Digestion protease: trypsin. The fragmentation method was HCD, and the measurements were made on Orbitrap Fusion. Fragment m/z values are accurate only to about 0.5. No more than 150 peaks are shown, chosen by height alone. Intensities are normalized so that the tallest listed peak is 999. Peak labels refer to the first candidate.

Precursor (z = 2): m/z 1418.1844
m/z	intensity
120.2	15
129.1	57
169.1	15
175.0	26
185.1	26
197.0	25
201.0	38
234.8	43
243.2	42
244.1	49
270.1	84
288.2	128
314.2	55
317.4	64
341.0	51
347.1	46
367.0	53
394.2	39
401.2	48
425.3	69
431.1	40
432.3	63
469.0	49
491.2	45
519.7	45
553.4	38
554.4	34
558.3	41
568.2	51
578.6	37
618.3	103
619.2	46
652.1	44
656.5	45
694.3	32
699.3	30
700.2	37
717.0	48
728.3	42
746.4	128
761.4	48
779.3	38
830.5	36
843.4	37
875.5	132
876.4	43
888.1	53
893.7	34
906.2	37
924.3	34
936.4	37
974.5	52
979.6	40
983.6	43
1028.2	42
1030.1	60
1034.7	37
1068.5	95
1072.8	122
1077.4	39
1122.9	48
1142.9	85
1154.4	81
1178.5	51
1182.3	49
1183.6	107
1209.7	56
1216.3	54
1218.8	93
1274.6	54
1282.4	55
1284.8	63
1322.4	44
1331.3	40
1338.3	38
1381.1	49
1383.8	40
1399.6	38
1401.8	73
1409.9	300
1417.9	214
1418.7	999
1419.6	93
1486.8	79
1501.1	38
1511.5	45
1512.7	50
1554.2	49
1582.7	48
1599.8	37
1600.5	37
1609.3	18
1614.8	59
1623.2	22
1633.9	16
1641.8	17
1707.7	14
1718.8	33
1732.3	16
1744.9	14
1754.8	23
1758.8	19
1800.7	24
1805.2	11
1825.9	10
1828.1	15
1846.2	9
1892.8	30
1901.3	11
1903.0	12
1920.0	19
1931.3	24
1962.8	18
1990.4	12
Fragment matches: y3 +REK = 432.3, y4 +W = 618.3, y5 +Q = 746.4, y6 +E = 875.5, y7 +V = 974.5, y9 +YF = 1284.8, y10 +D = 1399.6, y11 +S = 1486.8, y12 +L = 1599.8, y17(2+) = 1072.8, y18(2+) +Y = 1154.4, y21(2+) +LAG = 1274.6, y22(2+) +I = 1331.3, b2 +SS = 175.0, b3 +I = 288.2, b4 +L = 401.2, b8 = 779.3, y1-H2O = 129.1, y12-NH3 = 1582.7, b3-H2O = 270.1, b8-H2O = 761.4, F immonium = 120.2, y4 iso1 = 619.2, y6 iso1 = 876.4
Candidates, best first:
* SSILAGYSQSNQLSDYFVEQWREK (confident)
Modified residues: none
Molecular formula: C126H187N33O42
Theoretical neutral mass: 2834.3511 Da
Mass error: +1.1 ppm
Matched intensity: 24%
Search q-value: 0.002
Stretches of unproven order: A5-G6, Q9-Q12, Y16-F17, R22-K24